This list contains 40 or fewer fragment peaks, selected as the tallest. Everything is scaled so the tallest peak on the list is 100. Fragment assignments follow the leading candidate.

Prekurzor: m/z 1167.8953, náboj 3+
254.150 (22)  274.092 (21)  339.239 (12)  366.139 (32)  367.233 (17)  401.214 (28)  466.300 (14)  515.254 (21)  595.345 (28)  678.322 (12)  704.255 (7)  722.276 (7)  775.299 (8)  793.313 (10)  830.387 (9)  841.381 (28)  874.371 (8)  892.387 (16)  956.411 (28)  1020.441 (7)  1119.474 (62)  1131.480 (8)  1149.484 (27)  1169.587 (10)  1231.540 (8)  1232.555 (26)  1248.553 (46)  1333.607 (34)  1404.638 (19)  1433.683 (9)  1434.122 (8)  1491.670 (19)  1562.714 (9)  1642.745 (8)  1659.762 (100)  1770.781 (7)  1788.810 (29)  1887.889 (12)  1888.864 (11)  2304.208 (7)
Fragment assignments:
254.150,int. PVG
367.233,int. PVGL
401.214,y3
466.300,int. PVGLV
515.254,y4
678.322,y5
722.276,b6
775.299,b7-H2O
793.313,b7
830.387,y14++
841.381,y6
874.371,b8-H2O
892.387,b8
956.411,y7
1020.441,b9
1119.474,y8
1131.480,b10-H2O
1149.484,b10
1231.540,b11-NH3
1232.555,y9
1248.553,b11
1333.607,y10
1404.638,y11
1491.670,y12
1562.714,y13
1642.745,y14-NH3
1659.762,y14
1770.781,y15-NH3
Proposed peptide: EC(cam)VGFEAVQEVPVGLVQPASATLYDYYNPER with an M+1 precursor - 0.70; alternatively EC(cam)VGFEAVQEVPVGLVQ(deam)PASATLYDYYNPER - 0.20

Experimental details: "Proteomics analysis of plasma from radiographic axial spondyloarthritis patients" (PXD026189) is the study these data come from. The sample was prepared from Homo sapiens. Sample details: material: depleted plasma; treatment: adalimumab; clinical group: axial spondyloarthritis, non-responder. Proteins were proteolysed with trypsin. The data come from Q Exactive HF.